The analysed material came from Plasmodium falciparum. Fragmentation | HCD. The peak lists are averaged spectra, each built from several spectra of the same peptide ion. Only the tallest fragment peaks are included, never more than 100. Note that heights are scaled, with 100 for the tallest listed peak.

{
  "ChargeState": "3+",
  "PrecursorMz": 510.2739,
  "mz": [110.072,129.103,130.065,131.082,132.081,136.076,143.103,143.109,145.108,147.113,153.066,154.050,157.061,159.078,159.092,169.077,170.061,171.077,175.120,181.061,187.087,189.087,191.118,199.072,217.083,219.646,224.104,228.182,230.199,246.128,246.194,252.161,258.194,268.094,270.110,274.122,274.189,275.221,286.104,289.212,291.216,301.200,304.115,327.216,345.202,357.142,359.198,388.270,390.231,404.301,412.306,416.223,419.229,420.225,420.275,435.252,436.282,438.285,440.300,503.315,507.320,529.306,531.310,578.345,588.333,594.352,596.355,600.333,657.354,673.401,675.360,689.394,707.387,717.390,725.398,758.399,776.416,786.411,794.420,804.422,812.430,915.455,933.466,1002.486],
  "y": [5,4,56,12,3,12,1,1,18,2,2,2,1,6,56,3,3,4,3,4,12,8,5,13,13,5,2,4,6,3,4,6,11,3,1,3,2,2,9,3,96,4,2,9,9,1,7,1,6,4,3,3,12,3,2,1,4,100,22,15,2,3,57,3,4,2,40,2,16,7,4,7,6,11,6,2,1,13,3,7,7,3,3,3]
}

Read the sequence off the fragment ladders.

The precursor is at m/z 510.2739, its charge is 3+, and its neutral mass is 1527.800 Da.

Start at 19.018 (water plus a proton) and follow the y series from the C-terminus:
y1 291.216: +272.198 = K(+144.10)
y2 438.285: +147.069 = F
y4 596.355: +158.070 = a gap that may be A + S, or G + T (this step gives no order)
y5 725.398: +129.043 = E
y6 812.430: +87.032 = S
Gap between the last y ion and the whole peptide (MH+): 716.38 = an unread stretch

We read the b series from the N-terminus, starting from a proton (1.007):
b1 258.194: +257.187 = L/I with the terminal +144.10
b3 531.310: +273.116 = a gap that may be S + W (this step gives no order)
b4 717.390: +186.080 = W
b5 804.422: +87.032 = S
b6 933.466: +129.044 = E

Reading, N- to C-terminus: (itraq4)-L[gap 273.116]WSE[gap 158.070]FK(itraq4) (unresolved stretches are given as masses). Any L could be I.

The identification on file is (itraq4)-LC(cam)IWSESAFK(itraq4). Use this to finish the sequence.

273.116: C(cam)I, 273.115 by calculation
158.070: SA, 158.069 by calculation
Total: 1527.800 Da calculated, 1527.800 Da from the precursor.

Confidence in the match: 99%
Fragment annotation:
SA-CO internal: 131.08
intact tag: 145.11
SA internal: 159.08
Imm-W: 159.09
SE-CO internal: 189.09
SE-H2O internal: 199.07
SE internal: 217.08
y2++: 219.65
a1+: 230.20
C(cam)I-CO internal: 246.13
b1+: 258.19
C(cam)I internal: 274.12
y1-NH3+: 274.19
SES-H2O internal: 286.10
y1+: 291.22
SES internal: 304.12
a2+: 390.23
y2-H2O+: 420.28
y2+: 438.29
a3+: 503.32
b3+: 531.31
y4-H2O+: 578.35
y4+: 596.36
a4+: 689.39
y5-H2O+: 707.39
b4+: 717.39
y5+: 725.40
b5-H2O+: 786.41
y6-H2O+: 794.42
b5+: 804.42
y6+: 812.43
b6-H2O+: 915.46
b6+: 933.47
b7-H2O+: 1002.49